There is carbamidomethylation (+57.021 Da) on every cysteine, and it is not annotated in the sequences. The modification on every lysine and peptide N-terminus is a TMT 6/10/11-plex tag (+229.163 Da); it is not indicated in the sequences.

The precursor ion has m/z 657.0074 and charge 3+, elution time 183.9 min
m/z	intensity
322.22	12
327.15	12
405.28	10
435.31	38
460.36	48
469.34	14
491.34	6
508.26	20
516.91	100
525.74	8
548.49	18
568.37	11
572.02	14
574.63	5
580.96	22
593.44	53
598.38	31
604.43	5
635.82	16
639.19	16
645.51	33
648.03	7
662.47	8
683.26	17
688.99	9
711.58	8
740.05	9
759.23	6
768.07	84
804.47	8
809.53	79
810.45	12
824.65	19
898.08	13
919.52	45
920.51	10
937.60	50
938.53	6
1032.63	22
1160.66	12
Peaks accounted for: 322.22 (y2+ +M(ox)R); 435.31 (y3+ +L); 548.49 (y4+ +I); 662.47 (y5+ +N); 809.53 (y6+ +F); 405.28 (y6++); 937.60 (y7+ +Q); 469.34 (y7++); 525.74 (y8++ +L); 688.99 (y11++ +PND); 593.44 (b3+ +ESF); 804.47 (b5+ +PN); 919.52 (b6+ +D); 1032.63 (b7+ +L); 516.91 (b7++); 1160.66 (b8+ +Q); 580.96 (b8++); 711.58 (b10++ +FN); 768.07 (b11++ +I); 824.65 (b12++ +L); 898.08 (b13++ +M(ox)); 574.63 (y9-H2O++); 572.02 (b8-H2O++); 645.51 (b9-H2O++); 759.23 (b11-H2O++); 460.36 (b6++ or y7-H2O++); 810.45 (y6+ 13C); 920.51 (b6+ 13C); 938.53 (y7+ 13C)
Candidates:
1. ESFPNDLQFNILM(ox)R, probability 99%
Modified residues: oxidation on M13
Chemical formula: C85[13C]4H138N21[15N]O26S
Source protein: CLIP-associating protein 2 (CLASP2, O75122)
Protein's organism: Homo sapiens
Measured neutral mass: 1968.000 Da
Order not fixed by the main ion series: E1-F3, P4-N5

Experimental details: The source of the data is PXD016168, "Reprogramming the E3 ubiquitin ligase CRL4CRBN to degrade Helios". Biological source: Homo sapiens. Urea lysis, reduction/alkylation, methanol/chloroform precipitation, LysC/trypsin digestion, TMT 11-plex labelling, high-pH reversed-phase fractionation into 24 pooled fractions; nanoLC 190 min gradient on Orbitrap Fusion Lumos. Sample details: run type: fraction series; strain: Jurkat; material: cells; health: T-cell acute lymphoblastic leukemia cell line; time: 4 hours; tmt channels: vehicle (DMSO) x3, ALV1 1 µM, ALV2 1 µM; fraction: 19. The digest was prepared with trypsin. Mass spectrometer: Orbitrap Fusion Lumos. Fragmentation method: CID. Fragment tolerance: 0.5 m/z.